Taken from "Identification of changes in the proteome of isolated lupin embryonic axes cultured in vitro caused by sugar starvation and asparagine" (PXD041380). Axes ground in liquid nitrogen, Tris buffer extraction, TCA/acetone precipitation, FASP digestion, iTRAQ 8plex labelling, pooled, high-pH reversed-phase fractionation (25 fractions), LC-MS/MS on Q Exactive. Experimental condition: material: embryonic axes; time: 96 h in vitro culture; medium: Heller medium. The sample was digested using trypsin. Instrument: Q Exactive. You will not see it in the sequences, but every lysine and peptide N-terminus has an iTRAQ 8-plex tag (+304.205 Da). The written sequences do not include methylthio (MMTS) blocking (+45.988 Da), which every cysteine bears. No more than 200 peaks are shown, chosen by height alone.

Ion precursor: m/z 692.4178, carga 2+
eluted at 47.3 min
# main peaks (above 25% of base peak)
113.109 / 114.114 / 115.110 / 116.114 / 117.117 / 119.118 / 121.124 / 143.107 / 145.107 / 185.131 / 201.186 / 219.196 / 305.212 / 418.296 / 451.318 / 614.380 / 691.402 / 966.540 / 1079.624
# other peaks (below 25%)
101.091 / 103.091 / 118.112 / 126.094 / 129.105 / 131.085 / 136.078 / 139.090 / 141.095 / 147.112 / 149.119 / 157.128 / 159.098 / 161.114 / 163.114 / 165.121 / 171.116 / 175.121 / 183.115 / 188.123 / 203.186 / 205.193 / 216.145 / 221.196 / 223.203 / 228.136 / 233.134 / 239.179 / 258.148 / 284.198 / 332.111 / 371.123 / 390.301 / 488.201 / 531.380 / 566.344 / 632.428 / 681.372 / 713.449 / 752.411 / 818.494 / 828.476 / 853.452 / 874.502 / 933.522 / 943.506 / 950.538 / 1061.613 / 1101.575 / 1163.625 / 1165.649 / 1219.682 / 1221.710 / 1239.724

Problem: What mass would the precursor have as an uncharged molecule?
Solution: Subtract 1.00728 from the m/z and multiply the result by 2: 1382.821 Da.

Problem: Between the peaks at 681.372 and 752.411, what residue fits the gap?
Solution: The peaks are 71.039 apart, matching alanine (A) with residue mass 71.037.

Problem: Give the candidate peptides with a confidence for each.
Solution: ILTADDK 95%

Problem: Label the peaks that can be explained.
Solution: 451.318 (y1 +K) | 566.344 (y2 +D) | 681.372 (y3 +D) | 752.411 (y4 +A) | 853.452 (y5 +T) | 966.540 (y6 +L) | 418.296 (b1 +I) | 531.380 (b2 +L) | 632.428 (b3 +T) | 818.494 (b5 +AD) | 933.522 (b6 +D) | 390.301 (a1) | 305.212 (whole tag) | 113.109 (reporter) | 114.114 (reporter) | 115.110 (reporter) | 116.114 (reporter) | 117.117 (reporter) | 118.112 (reporter) | 119.118 (reporter)

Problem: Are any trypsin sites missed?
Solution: No site was missed.